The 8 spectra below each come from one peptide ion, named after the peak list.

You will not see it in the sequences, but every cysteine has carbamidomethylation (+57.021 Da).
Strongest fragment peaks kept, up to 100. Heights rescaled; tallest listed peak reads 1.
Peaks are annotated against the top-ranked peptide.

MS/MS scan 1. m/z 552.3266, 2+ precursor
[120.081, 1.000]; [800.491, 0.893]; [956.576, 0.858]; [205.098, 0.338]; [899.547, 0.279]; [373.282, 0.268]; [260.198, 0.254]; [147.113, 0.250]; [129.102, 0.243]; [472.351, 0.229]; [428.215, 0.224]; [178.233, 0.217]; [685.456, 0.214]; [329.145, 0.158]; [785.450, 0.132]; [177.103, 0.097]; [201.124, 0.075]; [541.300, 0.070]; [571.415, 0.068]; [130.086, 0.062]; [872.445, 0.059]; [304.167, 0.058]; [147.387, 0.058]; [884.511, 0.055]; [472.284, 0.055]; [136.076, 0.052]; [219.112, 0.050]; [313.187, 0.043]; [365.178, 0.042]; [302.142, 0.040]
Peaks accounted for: {"y1": 147.11, "y2": 260.20, "y3": 373.28, "y4": 472.35, "y5": 571.42, "y6": 685.46, "y7": 800.49, "y8": 899.55, "y9": 956.58, "b2": 205.10, "b3": 304.17, "y1-H2O": 129.10, "y1-NH3": 130.09, "a2": 177.10, "internal NVV": 313.19, "internal VDN": 329.15, "internal VDNV": 428.22, "immonium F": 120.08}
Candidate sequences:
  FGVDNVVIIK (almost certain, 99%)
Backbone bonds with an ion: 9 of 9

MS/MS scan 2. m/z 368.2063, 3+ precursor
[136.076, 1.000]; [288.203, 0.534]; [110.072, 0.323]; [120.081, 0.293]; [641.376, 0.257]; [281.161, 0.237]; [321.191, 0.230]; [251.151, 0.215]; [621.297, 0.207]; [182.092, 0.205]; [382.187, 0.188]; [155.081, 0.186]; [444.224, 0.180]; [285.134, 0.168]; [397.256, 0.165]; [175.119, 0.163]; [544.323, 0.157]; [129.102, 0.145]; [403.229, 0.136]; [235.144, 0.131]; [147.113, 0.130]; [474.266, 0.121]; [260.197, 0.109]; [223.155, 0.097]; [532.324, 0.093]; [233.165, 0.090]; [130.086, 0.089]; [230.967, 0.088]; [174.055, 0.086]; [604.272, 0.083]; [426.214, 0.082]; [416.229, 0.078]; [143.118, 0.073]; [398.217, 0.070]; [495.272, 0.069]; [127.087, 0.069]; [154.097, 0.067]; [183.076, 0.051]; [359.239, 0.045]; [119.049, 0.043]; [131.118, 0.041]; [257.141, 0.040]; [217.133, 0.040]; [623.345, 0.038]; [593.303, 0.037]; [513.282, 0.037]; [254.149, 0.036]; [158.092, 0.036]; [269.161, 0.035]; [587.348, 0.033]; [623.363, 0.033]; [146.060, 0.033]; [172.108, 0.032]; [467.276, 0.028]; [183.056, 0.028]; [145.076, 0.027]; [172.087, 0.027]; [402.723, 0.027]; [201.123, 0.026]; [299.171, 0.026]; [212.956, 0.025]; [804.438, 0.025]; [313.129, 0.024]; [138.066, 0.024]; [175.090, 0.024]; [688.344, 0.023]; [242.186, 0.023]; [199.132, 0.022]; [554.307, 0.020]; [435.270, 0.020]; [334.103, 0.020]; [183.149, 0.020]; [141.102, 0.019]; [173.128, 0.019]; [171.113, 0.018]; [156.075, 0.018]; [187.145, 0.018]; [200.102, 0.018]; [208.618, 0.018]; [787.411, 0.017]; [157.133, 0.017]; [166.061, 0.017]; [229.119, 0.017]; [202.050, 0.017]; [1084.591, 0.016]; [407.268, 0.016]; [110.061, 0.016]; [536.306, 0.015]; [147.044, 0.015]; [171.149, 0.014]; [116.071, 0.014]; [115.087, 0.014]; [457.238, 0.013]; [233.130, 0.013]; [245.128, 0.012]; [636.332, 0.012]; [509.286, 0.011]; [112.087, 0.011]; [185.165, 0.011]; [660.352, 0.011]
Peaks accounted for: {"y1": 147.11, "y2": 260.20, "y3": 397.26, "y3++": 199.13, "y4": 544.32, "y5": 641.38, "y5++": 321.19, "y6": 804.44, "y6++": 402.72, "b2": 200.10, "b3": 299.17, "y1-H2O": 129.10, "y1-NH3": 130.09, "y2-H2O": 242.19, "y6-NH3": 787.41, "b2-H2O": 182.09, "b2-NH3": 183.08, "b3-H2O": 281.16, "b4-H2O": 444.22, "b6-H2O": 688.34, "a2": 172.11, "internal AV-CO": 143.12, "internal AV": 171.11, "internal PF-CO": 217.13, "internal HL-CO": 223.16, "internal PF": 245.13, "internal HL": 251.15, "internal FH-CO": 257.14, "internal FH": 285.13, "internal PFH": 382.19, "internal FHL": 398.22, "internal PFHL": 495.27, "immonium H": 110.07, "immonium F": 120.08, "immonium Y": 136.08}
Candidate sequences:
  QAVYPFHLK (almost certain, 99%)
Backbone bonds with an ion: 7 of 8

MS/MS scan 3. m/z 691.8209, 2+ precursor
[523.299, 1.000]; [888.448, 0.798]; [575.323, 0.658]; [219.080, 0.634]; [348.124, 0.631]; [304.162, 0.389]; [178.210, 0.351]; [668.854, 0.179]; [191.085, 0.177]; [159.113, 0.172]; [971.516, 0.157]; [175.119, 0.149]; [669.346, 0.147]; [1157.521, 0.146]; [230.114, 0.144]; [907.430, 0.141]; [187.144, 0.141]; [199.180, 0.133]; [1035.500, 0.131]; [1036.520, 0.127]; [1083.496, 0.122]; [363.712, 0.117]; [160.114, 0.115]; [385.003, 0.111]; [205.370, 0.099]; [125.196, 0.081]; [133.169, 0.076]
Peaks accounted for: {"y5": 575.32, "y8": 888.45, "b2": 219.08, "b3": 348.12, "y9-CH4SO": 971.52, "a2": 191.09}
Candidate sequences:
  M(ox)AEFPTDPM(ox)LAK (highly likely, 90%)
Backbone bonds with an ion: 4 of 11

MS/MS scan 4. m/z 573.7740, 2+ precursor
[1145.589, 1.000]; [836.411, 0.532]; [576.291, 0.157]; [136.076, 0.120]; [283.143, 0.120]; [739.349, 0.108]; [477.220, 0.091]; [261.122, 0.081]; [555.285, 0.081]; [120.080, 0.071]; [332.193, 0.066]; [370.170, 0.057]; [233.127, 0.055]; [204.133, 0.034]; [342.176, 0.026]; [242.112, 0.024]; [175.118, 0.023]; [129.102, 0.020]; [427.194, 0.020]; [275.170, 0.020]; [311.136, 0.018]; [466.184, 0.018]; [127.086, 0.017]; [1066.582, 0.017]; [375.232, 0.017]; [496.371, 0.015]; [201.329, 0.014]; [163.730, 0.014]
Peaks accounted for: {"y1": 175.12, "y4": 477.22, "y5": 576.29, "y6": 739.35, "y7": 836.41, "b2": 311.14, "a2": 283.14, "internal YP-CO": 233.13, "internal YP": 261.12, "immonium F": 120.08, "immonium Y": 136.08}
Candidate sequences:
  FYPYVGMNR (almost certain, 99%)
Backbone bonds with an ion: 5 of 8

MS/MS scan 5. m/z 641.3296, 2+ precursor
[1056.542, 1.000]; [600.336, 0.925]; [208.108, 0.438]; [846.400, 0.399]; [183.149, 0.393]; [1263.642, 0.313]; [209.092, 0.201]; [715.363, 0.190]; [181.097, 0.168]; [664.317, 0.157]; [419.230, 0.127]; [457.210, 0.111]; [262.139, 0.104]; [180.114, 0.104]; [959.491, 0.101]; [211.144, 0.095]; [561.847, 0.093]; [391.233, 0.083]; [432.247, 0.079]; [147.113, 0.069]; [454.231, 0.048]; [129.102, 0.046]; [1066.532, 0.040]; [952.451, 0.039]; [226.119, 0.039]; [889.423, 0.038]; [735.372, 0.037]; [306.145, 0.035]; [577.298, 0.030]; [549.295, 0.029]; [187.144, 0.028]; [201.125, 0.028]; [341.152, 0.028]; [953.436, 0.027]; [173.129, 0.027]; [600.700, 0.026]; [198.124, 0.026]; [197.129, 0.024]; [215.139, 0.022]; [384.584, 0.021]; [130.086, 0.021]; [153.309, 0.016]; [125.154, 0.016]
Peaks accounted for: {"y1": 147.11, "y2": 262.14, "y4": 432.25, "y6": 600.34, "y7": 715.36, "y8": 846.40, "y9": 959.49, "y10": 1056.54, "y11++": 577.30, "b2": 226.12, "y1-H2O": 129.10, "y1-NH3": 130.09, "b2-H2O": 208.11, "b2-NH3": 209.09, "b3-NH3": 306.15, "b4-NH3": 419.23, "b6-H2O": 664.32, "b9-H2O": 889.42, "a2": 198.12, "internal PI-CO": 183.15, "internal PI": 211.14, "internal PAGLD": 454.23, "internal PIMD": 457.21}
Candidate sequences:
  QPPIMDPAGLDK (almost certain, 99%)
Backbone bonds with an ion: 9 of 11

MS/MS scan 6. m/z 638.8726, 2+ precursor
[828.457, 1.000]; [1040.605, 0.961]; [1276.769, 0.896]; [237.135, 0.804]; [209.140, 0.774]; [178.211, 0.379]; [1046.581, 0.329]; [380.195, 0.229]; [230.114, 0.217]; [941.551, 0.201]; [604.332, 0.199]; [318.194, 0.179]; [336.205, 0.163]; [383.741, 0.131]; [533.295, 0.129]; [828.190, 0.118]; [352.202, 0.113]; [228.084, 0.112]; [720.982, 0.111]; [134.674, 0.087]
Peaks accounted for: {"y7": 828.46, "y8": 941.55, "y9": 1040.61, "b2": 237.14, "b3": 336.21, "b3-H2O": 318.19, "a2": 209.14}
Candidate sequences:
  HVVLPQSQQIK (highly likely, 90%)
Backbone bonds with an ion: 3 of 10

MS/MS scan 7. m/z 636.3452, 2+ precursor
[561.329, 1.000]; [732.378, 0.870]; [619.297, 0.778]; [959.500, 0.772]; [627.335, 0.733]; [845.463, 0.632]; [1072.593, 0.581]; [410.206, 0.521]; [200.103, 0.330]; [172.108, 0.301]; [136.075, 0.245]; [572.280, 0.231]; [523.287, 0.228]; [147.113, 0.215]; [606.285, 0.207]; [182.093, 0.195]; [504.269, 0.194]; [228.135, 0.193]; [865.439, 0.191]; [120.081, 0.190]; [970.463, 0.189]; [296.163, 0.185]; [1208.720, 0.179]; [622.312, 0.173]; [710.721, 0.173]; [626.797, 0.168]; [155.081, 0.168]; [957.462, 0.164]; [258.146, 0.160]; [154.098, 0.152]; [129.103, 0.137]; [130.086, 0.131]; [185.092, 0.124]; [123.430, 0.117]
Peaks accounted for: {"y1": 147.11, "y4": 504.27, "y5": 619.30, "y6": 732.38, "y7": 845.46, "y8": 959.50, "y9": 1072.59, "b2": 200.10, "y1-H2O": 129.10, "y1-NH3": 130.09, "y2-H2O": 258.15, "b2-H2O": 182.09, "b3-NH3": 296.16, "b4-NH3": 410.21, "b5-NH3": 523.29, "b8-H2O": 865.44, "a2": 172.11, "p-H2O++": 627.34, "internal LN": 228.14}
Candidate sequences:
  QALNLIDDLEK (almost certain, 99%)
Backbone bonds with an ion: 7 of 10

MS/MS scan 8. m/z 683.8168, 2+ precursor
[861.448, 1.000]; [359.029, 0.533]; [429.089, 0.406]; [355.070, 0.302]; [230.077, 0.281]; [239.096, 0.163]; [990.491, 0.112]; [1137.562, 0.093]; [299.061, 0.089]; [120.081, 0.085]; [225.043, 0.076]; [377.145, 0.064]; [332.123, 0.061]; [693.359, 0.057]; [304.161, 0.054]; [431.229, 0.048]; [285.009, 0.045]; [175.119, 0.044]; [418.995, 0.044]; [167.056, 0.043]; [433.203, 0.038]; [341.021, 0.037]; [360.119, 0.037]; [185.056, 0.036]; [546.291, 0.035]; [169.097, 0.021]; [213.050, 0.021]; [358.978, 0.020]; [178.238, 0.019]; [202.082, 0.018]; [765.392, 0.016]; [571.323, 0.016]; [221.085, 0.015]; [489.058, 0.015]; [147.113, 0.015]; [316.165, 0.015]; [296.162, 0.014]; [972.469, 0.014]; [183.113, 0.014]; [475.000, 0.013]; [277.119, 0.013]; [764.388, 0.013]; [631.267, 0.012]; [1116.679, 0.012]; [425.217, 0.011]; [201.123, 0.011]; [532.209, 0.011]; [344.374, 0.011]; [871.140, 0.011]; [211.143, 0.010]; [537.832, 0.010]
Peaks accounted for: {"y1": 175.12, "y2": 304.16, "y3": 433.20, "y4": 546.29, "y5": 693.36, "y6": 764.39, "y7": 861.45, "y7++": 431.23, "y8": 990.49, "y9": 1137.56, "b2": 230.08, "b3": 377.15, "y8-H2O": 972.47, "b2-NH3": 213.05, "b3-NH3": 360.12, "a2": 202.08, "internal PA": 169.10, "internal FE": 277.12, "internal PAF": 316.17, "immonium F": 120.08}
Candidate sequences:
  DNFEPAFLEER (almost certain, 99%)
Backbone bonds with an ion: 9 of 10

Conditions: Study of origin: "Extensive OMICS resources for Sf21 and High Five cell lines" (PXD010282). Species listed for the study: Spodoptera frugiperda and Trichoplusia ni. Digestion: trypsin. Fragments with a clear isotope pattern were recalculated as singly charged ions.